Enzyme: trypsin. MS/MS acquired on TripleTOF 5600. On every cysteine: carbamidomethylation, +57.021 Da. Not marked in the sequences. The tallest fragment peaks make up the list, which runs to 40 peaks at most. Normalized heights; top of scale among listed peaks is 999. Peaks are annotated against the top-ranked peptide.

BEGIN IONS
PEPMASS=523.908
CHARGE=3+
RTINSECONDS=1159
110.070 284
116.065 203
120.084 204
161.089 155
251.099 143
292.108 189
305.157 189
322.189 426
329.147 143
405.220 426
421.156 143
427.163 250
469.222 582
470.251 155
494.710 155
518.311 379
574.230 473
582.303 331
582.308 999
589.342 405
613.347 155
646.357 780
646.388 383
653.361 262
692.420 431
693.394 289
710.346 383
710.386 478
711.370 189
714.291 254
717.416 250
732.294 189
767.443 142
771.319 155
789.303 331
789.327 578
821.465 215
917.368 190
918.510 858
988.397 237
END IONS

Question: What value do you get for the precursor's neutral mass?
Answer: 1568.702 Da = 3 × (m/z − 1.00728).

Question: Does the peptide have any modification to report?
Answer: Yes. Modification entry: oxidation on M13.

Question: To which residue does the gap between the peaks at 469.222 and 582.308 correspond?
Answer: The residue matching the gap of 113.086 is leucine or isoleucine (L/I), residue mass 113.084.

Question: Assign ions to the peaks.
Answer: y2 (322.189); y3 (469.222); y4 (582.308); b4 (427.163); b5 (574.230); b7 (732.294); b8 (789.327); b10 (917.368); b11 (988.397); b11++ (494.710); y2-NH3 (305.157); y4-CH4SO (518.311); y5-CH4SO (589.342); b7-H2O (714.291); b8-H2O (771.319); Imm-H (110.070)

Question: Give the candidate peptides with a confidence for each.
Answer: {"HSDSFTGGAGAIM(+15.99)FR": "confident, 99%"}